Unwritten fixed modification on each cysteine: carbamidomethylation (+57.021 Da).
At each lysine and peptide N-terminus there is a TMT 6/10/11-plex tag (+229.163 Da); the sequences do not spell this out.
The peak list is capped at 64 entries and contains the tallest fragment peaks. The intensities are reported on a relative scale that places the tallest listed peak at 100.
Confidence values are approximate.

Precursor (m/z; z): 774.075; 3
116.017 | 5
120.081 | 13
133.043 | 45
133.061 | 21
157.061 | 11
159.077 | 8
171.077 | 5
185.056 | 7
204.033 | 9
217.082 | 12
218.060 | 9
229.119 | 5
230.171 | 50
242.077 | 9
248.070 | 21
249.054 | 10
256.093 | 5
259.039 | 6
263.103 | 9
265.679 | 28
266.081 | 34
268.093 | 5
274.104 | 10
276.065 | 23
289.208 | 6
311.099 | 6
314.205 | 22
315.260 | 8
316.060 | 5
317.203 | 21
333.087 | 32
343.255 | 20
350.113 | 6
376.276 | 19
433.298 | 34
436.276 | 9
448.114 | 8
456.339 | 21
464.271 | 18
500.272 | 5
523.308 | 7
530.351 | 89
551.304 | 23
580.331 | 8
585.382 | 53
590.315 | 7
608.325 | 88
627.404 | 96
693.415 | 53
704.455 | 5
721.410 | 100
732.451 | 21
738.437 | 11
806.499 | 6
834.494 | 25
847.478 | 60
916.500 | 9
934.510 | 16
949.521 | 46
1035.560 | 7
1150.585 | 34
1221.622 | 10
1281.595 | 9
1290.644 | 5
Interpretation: LLEFDSTN[+0.9840]ASEGAQPPGK, near certain, 99%
Matched intensity: 49%
Bonds covered: 13 of 17
Protein: Glycosylated lysosomal membrane protein (Glmp, Q9JHJ3)
Location: 126-143
Stretches of unproven order: S10-Q14
Interpreted peaks: y1 at 376.276, y2 at 433.298, y3 at 530.351, y3 2+ at 265.679, y4 at 627.404, y4 2+ at 314.205, b1 at 343.255, b2 at 456.339, b3 at 585.382, b4 at 732.451, b5 at 847.478, b6 at 934.510, b7 at 1035.560, b8 at 1150.585, b9 at 1221.622, y5-NH3 at 738.437, b6-H2O at 916.500, b10-H2O at 1290.644, a1 at 315.260, a4 at 704.455, internal-AS at 159.077, internal-TN[+0.9840] at 217.082, internal-N[+0.9840]AS-H2O at 256.093, internal-FD at 263.103, internal-N[+0.9840]AS at 274.104, imm(F) at 120.081, whole tag at 230.171

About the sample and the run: The material is from Mus musculus. Sample details: strain: C57BL/6J; material: pancreatic islets.